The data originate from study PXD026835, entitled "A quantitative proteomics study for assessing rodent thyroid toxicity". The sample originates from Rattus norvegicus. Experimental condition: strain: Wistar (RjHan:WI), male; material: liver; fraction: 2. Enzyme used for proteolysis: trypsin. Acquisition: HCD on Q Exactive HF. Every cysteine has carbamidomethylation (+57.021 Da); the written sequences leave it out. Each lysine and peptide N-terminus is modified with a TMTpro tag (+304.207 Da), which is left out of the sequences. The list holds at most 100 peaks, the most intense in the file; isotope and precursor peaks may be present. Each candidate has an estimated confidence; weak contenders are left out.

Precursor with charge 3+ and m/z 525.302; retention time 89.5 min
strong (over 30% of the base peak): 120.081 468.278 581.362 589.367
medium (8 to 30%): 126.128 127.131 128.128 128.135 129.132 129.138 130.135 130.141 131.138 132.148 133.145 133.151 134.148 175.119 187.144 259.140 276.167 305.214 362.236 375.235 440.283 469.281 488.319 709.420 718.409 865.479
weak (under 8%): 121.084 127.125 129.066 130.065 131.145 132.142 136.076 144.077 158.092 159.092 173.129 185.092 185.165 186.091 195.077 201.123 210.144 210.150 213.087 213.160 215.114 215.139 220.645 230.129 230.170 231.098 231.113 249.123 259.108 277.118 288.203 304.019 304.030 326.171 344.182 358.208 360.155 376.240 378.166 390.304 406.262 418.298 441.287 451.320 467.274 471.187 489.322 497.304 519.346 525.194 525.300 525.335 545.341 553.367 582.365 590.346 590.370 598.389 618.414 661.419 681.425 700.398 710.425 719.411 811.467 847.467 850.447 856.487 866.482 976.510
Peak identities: imm(F) at 120.081 | imm(F) isotope at 121.084 | reporter at 126.128 | reporter at 127.125 | reporter at 127.131 | reporter at 128.128 | reporter at 128.135 | reporter at 129.132 | reporter at 129.138 | reporter at 130.135 | reporter at 130.141 | reporter at 131.138 | reporter at 131.145 | reporter at 132.142 | reporter at 132.148 | reporter at 133.145 | reporter at 133.151 | reporter at 134.148 | imm(Y) at 136.076 | y(1)-NH3 at 158.092 | int VT-CO at 173.129 | y(1) at 175.119 | int LV-CO at 185.165 | int TL-CO at 187.144 | int VT at 201.123 | int ET-H2O at 213.087 | int LV at 213.160 | int TL at 215.139 | int ET at 231.098 | int FE-CO at 249.123 | int FE-H2O at 259.108 | y(2)-NH3 at 259.140 | y(2) at 276.167 | int FE at 277.118 | intact tag at 305.214 | int ETL-H2O at 326.171 | int ETL at 344.182 | y(3)-NH3 at 358.208 | int FET-H2O at 360.155 | y(3) at 375.235 | y(3) isotope at 376.240 | int FET at 378.166 | a(1) at 440.283 | a(1) isotope at 441.287 | b(1) at 468.278 | b(1) isotope at 469.281 | y(4) at 488.319 | y(4) isotope at 489.322 | precursor+++ at 525.300 | a(2) at 553.367 | b(2) at 581.362 | b(2) isotope at 582.365 | y(5) at 589.367 | y(5) isotope at 590.370 | a(3) at 681.425 | y(6)-H2O at 700.398 | b(3) at 709.420 | b(3) isotope at 710.425 | y(6) at 718.409 | y(6) isotope at 719.411 | y(7)-H2O at 847.467 | b(4) at 856.487 | y(7) at 865.479 | y(7) isotope at 866.482 | y(8)-NH3 at 976.510
Sequences that fit: {"YIQFETLVTR": "confident"}
PTMs: only the fixed ones
Chemical formula: C67[13C]7H117N15[15N]2O20
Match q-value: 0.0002
Source protein: Flavin-containing monooxygenase 3 (Fmo3, Q9EQ76)
Residues: 103-112
Taxon: Rattus norvegicus
Observed mass: 1572.884 Da
Residues the ladder does not order: none